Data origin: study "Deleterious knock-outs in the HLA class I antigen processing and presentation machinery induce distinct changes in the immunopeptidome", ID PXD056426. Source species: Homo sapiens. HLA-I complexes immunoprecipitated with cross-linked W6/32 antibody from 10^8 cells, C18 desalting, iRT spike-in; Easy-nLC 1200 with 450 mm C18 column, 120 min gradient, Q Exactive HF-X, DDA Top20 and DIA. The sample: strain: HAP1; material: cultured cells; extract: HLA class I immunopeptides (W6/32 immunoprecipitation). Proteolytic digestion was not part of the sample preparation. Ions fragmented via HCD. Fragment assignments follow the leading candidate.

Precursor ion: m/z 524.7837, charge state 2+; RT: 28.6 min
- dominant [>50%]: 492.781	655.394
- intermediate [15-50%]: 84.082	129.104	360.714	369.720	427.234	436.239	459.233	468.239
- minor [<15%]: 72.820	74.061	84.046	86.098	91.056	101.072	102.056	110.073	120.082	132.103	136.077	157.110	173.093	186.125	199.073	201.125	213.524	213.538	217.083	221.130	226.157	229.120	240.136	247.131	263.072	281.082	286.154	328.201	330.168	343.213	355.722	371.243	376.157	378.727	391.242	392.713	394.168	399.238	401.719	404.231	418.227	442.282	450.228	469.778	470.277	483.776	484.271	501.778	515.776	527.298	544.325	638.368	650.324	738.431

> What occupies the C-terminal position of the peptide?
Leucine or isoleucine, L/I.

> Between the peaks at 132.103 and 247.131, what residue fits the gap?
A residue mass of 115.027, that of aspartate (D), matches the observed gap of 115.028.

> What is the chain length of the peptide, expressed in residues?
A total of 9 residues.

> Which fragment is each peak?
132.103 (y_1+) | 247.131 (y_2+) | 394.168 (y_3+) | 650.324 (y_6+) | 286.154 (b_2+) | 399.238 (b_3+) | 470.277 (b_4+) | 527.298 (b_5+) | 655.394 (b_6+) | 328.201 (b_6++) | 401.719 (b_7++) | 459.233 (b_8++) | 229.120 (y_2-H2O+) | 330.168 (y_3-CH4SO+) | 376.157 (y_3-H2O+) | 638.368 (b_6-NH3+) | 738.431 (b_7-CH4SO+) | 392.713 (b_7-H2O++) | 450.228 (b_8-H2O++) | 371.243 (a_3+) | 442.282 (a_4+) | 492.781 (precursor-CH4SO++) | 515.776 (precursor-H2O++) | 84.046 (imm(E-H2O)) | 84.082 (imm(K-NH3)) | 86.098 (imm(L/I)) | 102.056 (imm(E))

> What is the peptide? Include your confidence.
REIAGKM(ox)DL (prob. 0.99)

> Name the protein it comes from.
Rho guanine nucleotide exchange factor 18 (ARHGEF18, Q6ZSZ5), residues 655 to 663.